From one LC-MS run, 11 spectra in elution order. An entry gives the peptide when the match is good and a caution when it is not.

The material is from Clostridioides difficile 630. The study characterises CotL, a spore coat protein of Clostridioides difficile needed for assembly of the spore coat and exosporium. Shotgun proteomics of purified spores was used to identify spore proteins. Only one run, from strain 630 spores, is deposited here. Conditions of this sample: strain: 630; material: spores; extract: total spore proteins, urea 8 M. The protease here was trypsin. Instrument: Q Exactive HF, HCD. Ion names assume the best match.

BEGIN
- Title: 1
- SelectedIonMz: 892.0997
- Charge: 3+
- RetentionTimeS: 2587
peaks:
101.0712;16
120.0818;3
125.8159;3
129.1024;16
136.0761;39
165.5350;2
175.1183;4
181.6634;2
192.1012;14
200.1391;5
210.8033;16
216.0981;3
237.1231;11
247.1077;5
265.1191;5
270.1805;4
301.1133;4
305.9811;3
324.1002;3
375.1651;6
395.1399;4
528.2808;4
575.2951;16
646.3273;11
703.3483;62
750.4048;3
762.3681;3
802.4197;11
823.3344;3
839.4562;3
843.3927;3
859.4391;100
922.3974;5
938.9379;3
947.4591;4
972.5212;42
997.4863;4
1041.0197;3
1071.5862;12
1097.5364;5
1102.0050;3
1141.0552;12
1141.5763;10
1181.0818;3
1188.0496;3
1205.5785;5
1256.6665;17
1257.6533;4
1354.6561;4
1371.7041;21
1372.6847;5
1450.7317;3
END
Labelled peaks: y1 +R (175.1183); y5 (575.2951); y6 +A (646.3273); y7 +G (703.3483); y8 +V (802.4197); y9 +G (859.4391); y10 +I (972.5212); y11 +V (1071.5862); y13 +GQ (1256.6665); y14 +D (1371.7041); y15 2+ +K (750.4048); y18 2+ +C[Carbamidomethyl]YA (947.4591); y21 2+ +NSV (1097.5364); y22 2+ +S (1141.0552); b2 +YT (265.1191); y14-NH3 (1354.6561); y18-NH3 2+ (938.9379); b2-H2O (247.1077); b3-H2O (375.1651); a2 (237.1231); internal AK (200.1391); internal QS (216.0981); internal VIG (270.1805); internal DGQ (301.1133); internal C[Carbamidomethyl]Y (324.1002); internal C[Carbamidomethyl]YA (395.1399); imm(Q) (101.0712); imm(Y) (136.0761)
First choice: YTQSNSVC[Carbamidomethyl]YAKDGQVIGVGAGQQSR picked at isotope +1
Conf.: firm, 99%
Competing matches: none in contention

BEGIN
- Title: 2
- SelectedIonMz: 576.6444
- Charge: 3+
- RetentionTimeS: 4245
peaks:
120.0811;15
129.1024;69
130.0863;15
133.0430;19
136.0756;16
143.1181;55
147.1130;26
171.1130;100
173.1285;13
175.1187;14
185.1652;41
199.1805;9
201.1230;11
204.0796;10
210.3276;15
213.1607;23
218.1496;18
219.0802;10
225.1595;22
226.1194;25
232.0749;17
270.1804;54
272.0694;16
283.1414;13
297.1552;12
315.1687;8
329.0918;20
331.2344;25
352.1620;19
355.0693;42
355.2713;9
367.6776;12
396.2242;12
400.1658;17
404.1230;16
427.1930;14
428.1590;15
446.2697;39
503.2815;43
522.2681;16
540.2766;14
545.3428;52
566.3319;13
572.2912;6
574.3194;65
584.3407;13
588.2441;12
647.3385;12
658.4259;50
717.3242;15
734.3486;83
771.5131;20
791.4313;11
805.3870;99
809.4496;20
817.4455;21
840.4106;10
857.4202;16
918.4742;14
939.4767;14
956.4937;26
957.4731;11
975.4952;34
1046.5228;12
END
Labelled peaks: y1 +K (147.1130); y2 +A (218.1496); y3 +L (331.2344); y5 +GD (503.2815); y6 +A (574.3194); y7 +C[Carbamidomethyl] (734.3486); y7 2+ (367.6776); y8 +A (805.3870); y9 +L (918.4742); y10 +G (975.4952); y11 +A (1046.5228); y12 2+ +P (572.2912); b2 +VA (171.1130); b3 +V (270.1804); b7 (584.3407); b10 +PAG (809.4496); y1-H2O (129.1024); y1-NH3 (130.0863); y2-NH3 (201.1230); y7-NH3 (717.3242); y10-H2O (957.4731); b7-H2O (566.3319); b10-H2O (791.4313); a2 (143.1181); internal VI-CO (185.1652); internal AC[Carbamidomethyl]-CO (204.0796); internal VI (213.1607); internal GPA (226.1194); internal AC[Carbamidomethyl] (232.0749); internal GPAG (283.1414); internal IGSG (315.1687); internal C[Carbamidomethyl]AGD (404.1230); imm(C(cam)) (133.0430)
First choice: VAVIGSGPAGLAC[Carbamidomethyl]AGDLAK picked at isotope +1
Conf.: firm, 99%
Competing matches: none in contention

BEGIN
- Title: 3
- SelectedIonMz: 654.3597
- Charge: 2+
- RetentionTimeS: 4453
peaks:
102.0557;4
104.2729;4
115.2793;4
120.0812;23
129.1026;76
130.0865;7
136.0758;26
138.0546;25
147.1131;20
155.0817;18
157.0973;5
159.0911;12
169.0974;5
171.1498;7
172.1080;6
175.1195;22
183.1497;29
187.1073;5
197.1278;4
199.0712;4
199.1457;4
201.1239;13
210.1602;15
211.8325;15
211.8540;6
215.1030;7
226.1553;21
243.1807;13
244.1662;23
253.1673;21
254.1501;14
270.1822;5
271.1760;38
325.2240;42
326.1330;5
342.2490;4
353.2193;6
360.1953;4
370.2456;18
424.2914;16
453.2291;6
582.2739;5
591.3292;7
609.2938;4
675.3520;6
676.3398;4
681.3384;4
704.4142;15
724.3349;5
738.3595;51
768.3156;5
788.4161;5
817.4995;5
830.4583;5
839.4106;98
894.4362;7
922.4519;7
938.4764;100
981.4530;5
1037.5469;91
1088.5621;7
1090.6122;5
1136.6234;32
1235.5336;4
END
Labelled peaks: y1 +R (175.1195); y3 +MF (453.2291); y4 +E (582.2739); y5 +V (681.3384); y6 +G (738.3595); y7 +T (839.4106); y8 +V (938.4764); y9 +V (1037.5469); y10 +V (1136.6234); b1 +[Carbamyl]-K (172.1080); b2 +V (271.1760); b3 +V (370.2456); b2-H2O (253.1673); b2-NH3 (254.1501); b3-NH3 (353.2193); a2 (243.1807); a3 (342.2490); internal GV-CO (129.1026); internal GV (157.0973); internal VV-CO (171.1498); internal VV (199.1457); internal VT (201.1239); imm(E) (102.0557); imm(F) (120.0812)
First choice: [Carbamyl]-KVVVTGVEMFR
Conf.: fair, 80%
Competing matches: K[Carbamyl]VVVTGVEMFR [speculative, 5%]
Localization is not certain.

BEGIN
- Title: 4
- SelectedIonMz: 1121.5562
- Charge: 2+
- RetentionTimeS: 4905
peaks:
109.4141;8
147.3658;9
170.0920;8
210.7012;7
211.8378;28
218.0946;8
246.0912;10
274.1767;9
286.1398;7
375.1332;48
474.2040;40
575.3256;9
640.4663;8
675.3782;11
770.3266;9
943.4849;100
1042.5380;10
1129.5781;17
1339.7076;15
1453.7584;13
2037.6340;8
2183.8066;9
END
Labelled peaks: y5 (575.3256); y9 (943.4849); y10 +V (1042.5380); y11 +S (1129.5781); y13 +PI (1339.7076); y15 +GG (1453.7584); b2 +[Carbamidomethyl]-GM (246.0912); b3 +E (375.1332); b4 +V (474.2040); a2 (218.0946)
First choice: [Carbamidomethyl]-GMEVVDTGGPISVPVGDETLGR
Conf.: tentative, 40%
Competing matches: another sequence or form [tentative, 60%]

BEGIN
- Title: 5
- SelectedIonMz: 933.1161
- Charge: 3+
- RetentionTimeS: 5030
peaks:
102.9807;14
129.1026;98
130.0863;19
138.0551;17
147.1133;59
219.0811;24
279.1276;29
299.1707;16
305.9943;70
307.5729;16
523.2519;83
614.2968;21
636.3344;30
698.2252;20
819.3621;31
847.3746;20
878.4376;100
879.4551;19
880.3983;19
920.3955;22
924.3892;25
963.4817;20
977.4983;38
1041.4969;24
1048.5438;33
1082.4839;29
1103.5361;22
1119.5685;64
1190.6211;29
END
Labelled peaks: y1 +K (147.1133); y5 (523.2519); y6 +L (636.3344); y8 +NQ (878.4376); y9 +V (977.4983); y10 +A (1048.5438); y11 +A (1119.5685); y12 +A (1190.6211); b2 +AM[Oxidation] (219.0811); b8 (819.3621); b9 +T (920.3955); y1-H2O (129.1026); y1-NH3 (130.0863); y19-H2O 2+ (879.4551); internal QLG (299.1707)
First choice: AM[Oxidation]AELTDATTVIGGGDSAAAVNQLGFGDK picked at isotope +1
Conf.: good, 90%
Competing matches: none in contention

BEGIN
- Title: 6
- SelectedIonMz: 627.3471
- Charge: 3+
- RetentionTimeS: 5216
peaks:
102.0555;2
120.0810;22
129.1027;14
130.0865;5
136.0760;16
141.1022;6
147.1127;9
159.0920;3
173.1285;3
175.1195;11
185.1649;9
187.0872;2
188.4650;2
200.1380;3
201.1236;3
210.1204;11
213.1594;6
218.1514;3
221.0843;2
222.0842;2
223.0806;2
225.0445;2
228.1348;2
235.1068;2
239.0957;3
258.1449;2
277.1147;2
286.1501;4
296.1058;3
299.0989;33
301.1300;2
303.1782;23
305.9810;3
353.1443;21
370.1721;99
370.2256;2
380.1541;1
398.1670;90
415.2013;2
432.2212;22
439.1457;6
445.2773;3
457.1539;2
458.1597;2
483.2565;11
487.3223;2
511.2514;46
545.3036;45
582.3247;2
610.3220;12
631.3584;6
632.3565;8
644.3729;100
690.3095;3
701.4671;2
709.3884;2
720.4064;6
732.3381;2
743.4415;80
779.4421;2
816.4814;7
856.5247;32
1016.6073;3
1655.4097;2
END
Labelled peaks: y1 +K (147.1127); y4 +NLI (487.3223); y6 +TI (701.4671); y7 +D (816.4814); y9 +SL (1016.6073); b2 +EK (258.1449); b7 2+ (432.2212); y1-H2O (129.1027); y1-NH3 (130.0865); a1 (102.0555); imm(Y) (136.0760)
First choice: EKEISYISLDTINLIK picked at isotope +1
Conf.: tentative, 45%
Competing matches: another sequence or form [tentative, 55%]

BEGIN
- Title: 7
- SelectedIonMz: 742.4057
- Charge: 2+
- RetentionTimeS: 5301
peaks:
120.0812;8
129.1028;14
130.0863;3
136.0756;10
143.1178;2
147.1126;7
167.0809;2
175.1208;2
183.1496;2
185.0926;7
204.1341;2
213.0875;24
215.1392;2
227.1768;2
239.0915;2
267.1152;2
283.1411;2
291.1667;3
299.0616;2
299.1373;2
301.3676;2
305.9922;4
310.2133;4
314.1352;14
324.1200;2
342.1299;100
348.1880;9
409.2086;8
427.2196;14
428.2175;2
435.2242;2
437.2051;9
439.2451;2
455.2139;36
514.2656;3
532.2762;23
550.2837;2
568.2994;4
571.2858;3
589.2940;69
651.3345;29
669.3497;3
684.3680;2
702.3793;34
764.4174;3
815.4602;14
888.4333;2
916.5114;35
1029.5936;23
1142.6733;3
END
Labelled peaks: y1 +K (147.1126); y2 +G (204.1341); y3 +S (291.1667); y4 +G (348.1880); y5 +S (435.2242); y6 +P (532.2762); y7 +G (589.2940); y8 +L (702.3793); y9 +L (815.4602); y10 +T (916.5114); y11 +L (1029.5936); y12 +I (1142.6733); b2 +[Delta:H(2)C(2)]-EG (213.0875); b3 +E (342.1299); b4 +I (455.2139); b5 +L (568.2994); b6 +T (669.3497); y1-H2O (129.1028); y1-NH3 (130.0863); y6-H2O (514.2656); y7-H2O (571.2858); y8-H2O (684.3680); b3-H2O (324.1200); b4-H2O (437.2051); b5-H2O (550.2837); b6-H2O (651.3345); b7-H2O (764.4174); a2 (185.0926); a3 (314.1352); a4 (427.2196); internal LT (215.1392); internal IL (227.1768); internal GPSG (299.1373)
First choice: [Delta:H(2)C(2)]-EGEILTLLGPSGSGK
Conf.: good, 90%
Competing matches: none in contention

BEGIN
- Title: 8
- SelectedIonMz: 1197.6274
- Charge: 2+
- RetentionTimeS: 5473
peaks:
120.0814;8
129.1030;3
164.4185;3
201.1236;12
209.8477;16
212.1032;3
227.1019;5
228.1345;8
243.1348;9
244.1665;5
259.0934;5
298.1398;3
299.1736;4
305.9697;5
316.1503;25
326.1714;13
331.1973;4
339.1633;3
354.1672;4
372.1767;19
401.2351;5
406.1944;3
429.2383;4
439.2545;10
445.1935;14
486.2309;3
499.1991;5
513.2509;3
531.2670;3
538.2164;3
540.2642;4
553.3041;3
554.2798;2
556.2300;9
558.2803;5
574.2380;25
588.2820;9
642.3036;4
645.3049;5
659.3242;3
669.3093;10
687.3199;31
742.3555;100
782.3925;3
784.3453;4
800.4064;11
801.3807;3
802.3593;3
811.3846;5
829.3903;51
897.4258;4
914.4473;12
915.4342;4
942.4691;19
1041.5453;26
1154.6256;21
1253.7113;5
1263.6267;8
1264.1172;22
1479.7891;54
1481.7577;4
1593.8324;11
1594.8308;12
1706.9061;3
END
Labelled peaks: y2 +PK (244.1665); y3 +S (331.1973); y5 +PC[Carbamidomethyl] (588.2820); y6 +G (645.3049); y7 +P (742.3555); y8 +S (829.3903); y9 +L (942.4691); y10 +V (1041.5453); y11 +I (1154.6256); y12 +V (1253.7113); y14 +PE (1479.7891); y15 +N (1593.8324); y16 +L (1706.9061); b2 +IS (201.1236); b3 +D (316.1503); b4 +I (429.2383); b5 +E (558.2803); b6 +E (687.3199); b7 +L (800.4064); b8 +N (914.4473); y1-H2O (129.1030); y8-H2O (811.3846); b3-H2O (298.1398); b5-H2O (540.2642); b6-H2O (669.3093); b7-H2O (782.3925); b8-NH3 (897.4258); a6 (659.3242); internal NP (212.1032); internal PE (227.1019); internal LN (228.1345); internal IE (243.1348); internal EE (259.0934); internal PEV (326.1714); internal IEE-H2O (354.1672); internal IEE (372.1767); internal PEVI (439.2545); internal SDIE (445.1935); internal PGPC[Carbamidomethyl]S (499.1991); y15 M+1 (1594.8308)
First choice: ISDIEELNPEVIVLSPGPC[Carbamidomethyl]SPK picked at isotope +1
Conf.: good, 90%
Competing matches: none in contention

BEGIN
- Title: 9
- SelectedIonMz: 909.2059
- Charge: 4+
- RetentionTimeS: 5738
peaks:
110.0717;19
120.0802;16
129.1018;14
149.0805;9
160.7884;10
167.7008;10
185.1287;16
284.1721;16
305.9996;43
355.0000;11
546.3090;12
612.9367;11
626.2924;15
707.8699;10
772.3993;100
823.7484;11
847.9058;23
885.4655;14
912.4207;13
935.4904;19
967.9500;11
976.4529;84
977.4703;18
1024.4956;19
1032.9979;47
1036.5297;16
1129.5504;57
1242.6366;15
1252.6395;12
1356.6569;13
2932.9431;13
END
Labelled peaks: y2 +HK (284.1721); y4 +YV (546.3090); y6 +PE (772.3993); y7 +I (885.4655); y9 +ED (1129.5504); y10 +L (1242.6366); y11 +N (1356.6569); b2 +AI (185.1287); b9 (935.4904); b10 +T (1036.5297); b17 2+ (847.9058); b18 2+ +E (912.4207); b19 2+ +Q (976.4529); b20 2+ +I (1032.9979); b24 2+ (1252.6395); y1-H2O (129.1018); b19-NH3 2+ (967.9500); b20-NH3 2+ (1024.4956); internal PEYVH (626.2924); imm(H) (110.0717)
First choice: AIIHTGDNLTGKGEGDDEQIIVNLEDIPEYVHK picked at isotope +1
Conf.: good, 85%
Competing matches: another sequence or form [speculative, 15%]

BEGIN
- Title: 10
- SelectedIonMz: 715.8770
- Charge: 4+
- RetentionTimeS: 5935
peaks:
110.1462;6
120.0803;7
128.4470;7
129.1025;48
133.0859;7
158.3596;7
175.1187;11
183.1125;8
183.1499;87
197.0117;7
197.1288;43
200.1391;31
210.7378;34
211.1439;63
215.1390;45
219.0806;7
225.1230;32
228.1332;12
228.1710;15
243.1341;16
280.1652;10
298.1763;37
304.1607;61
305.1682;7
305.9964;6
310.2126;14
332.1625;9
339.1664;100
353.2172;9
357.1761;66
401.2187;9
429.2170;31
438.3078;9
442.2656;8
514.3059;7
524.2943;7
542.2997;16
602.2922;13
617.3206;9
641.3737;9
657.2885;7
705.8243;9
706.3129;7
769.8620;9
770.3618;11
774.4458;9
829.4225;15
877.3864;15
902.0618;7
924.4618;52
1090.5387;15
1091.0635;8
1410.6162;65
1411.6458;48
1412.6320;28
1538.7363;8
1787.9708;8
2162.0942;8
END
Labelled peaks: y1 +R (175.1187); y2 +E (304.1607); y5 +HTD (657.2885); y7 +YG (877.3864); y12 (1410.6162); y12 2+ (705.8243); y13 +K (1538.7363); y13 2+ (769.8620); y16 2+ +PLV (924.4618); b2 +EL (243.1341); b3 +N (357.1761); y19-NH3 (2162.0942); b2-H2O (225.1230); b3-H2O (339.1664); a2 (215.1390); internal IP-CO (183.1499); internal LN-CO (200.1391); internal IP (211.1439); internal SM (219.0806); internal LN (228.1332); internal VK (228.1710); internal PIS-H2O (280.1652); internal PIS (298.1763); internal PLV (310.2126); internal ISM (332.1625); internal PISM (429.2170); internal PLVK (438.3078); internal PISML (542.2997); y13 2+ M+1 (770.3618)
First choice: ELNIPISMLPLVKPSSYVYGHTDER picked at isotope +2
Conf.: good, 90%
Competing matches: none in contention

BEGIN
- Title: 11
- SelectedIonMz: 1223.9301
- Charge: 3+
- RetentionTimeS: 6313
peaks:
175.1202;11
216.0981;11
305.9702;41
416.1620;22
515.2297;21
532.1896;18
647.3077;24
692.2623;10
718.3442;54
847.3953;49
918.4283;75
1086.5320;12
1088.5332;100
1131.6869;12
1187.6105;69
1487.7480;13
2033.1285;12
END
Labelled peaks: y1 +R (175.1202); y5 (647.3077); y6 +A (718.3442); y7 +E (847.3953); y8 +A (918.4283); y10 +GL (1088.5332); y11 +V (1187.6105); y14 +NSV (1487.7480); b3 +SGA (216.0981); internal PGMMD (532.1896)
First choice: SGAVFSM[Oxidation]PGMMDTILNLGLNDNSVVGLAEATQNER picked at isotope +2
Conf.: speculative, 30%
Competing matches: SGAVFSMPGMM[Oxidation]DTILNLGLNDNSVVGLAEATQNER picked at isotope +2 [speculative, 30%]; SGAVFSMPGM[Oxidation]MDTILNLGLNDNSVVGLAEATQNER picked at isotope +2 [speculative, 25%]; another sequence or form [speculative, 15%]
Localization is not certain.